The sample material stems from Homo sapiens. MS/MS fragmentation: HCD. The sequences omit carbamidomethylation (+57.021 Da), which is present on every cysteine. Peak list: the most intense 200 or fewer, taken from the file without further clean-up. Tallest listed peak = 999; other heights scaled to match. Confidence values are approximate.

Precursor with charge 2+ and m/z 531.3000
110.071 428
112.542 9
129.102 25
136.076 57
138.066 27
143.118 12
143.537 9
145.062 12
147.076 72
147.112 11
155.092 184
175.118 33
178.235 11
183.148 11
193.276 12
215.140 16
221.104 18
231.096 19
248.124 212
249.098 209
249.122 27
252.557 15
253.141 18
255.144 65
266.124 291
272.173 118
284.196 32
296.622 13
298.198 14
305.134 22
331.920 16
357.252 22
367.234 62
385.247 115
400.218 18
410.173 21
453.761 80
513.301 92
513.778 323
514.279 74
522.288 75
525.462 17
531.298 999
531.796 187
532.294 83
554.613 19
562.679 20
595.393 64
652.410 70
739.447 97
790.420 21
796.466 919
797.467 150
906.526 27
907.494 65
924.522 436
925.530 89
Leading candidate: HQGSGPILPR (90%)
Precursor mass error: +7.2 ppm
Order not fixed by the main ion series: P6-L8
Interpreted peaks:
ion	m/z
p^2	531.298
y8	796.466
y9	924.522
imm(H)	110.071
b2	266.124
b2-NH3	249.098
p^2 iso1	531.796
y8 iso1	797.467
y2	272.173
y7	739.447
y9 iso1	925.530
p^2 iso2	532.294
y9-H2O^2	453.761
p-H2O^2	522.288
y6	652.410
y2-NH3	255.144
y9-NH3	907.494
y5	595.393
y1	175.118
y9-H2O	906.526
b3-H2O	305.134
b4	410.173
b8	790.420
y5^2	298.198
internal GS	145.062